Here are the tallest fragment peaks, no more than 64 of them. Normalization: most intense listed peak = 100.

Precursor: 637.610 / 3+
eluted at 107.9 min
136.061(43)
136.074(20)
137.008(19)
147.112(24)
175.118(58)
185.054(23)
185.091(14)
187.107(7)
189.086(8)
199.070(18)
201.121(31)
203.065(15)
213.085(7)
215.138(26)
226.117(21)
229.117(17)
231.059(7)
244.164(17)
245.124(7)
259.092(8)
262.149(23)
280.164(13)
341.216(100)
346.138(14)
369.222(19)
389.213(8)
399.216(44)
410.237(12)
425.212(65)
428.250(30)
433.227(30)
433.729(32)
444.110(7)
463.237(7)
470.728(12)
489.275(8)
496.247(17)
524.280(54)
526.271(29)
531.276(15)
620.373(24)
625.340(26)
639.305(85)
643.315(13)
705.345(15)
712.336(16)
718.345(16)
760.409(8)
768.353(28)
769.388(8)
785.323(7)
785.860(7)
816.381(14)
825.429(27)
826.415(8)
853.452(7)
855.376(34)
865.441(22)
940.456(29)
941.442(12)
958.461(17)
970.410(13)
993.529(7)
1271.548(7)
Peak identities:
  136.074 imm Y
  175.118 y_1
  215.138 a_2
  245.124 y_2-NH3
  262.149 y_2
  425.212 y_3
  496.247 b_4-H2O
  524.280 y_4
  639.305 y_5
  643.315 b_5-H2O
  768.353 y_6
  785.860 y_13-H3PO4++
  855.376 y_7
  958.461 b_8-H3PO4
  970.410 y_8
Peptide call: ELDRFS[Phospho]LDSEDVYSR
Assignment confidence: 0.99
PTMs: phosphorylation on S6; Calculated mass: 1909.8095 Da; Explained intensity: 34%; Neutral mass: 1909.808 Da; Residues whose order the peaks leave open: E1-L7

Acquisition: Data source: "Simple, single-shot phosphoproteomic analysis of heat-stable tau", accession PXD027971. Species in the dataset: Macaca mulatta and Rattus norvegicus. Heat-stable (boiled, high salt, beta-mercaptoethanol) brain lysate; DTT or TCEP reduction, iodoacetamide alkylation, trypsin digestion, C18 desalting; total or TiO2-enriched phosphopeptides; nanoAcquity C18 140 min gradient, Q Exactive Plus, top-20 DDA HCD. Protease for the digest: trypsin.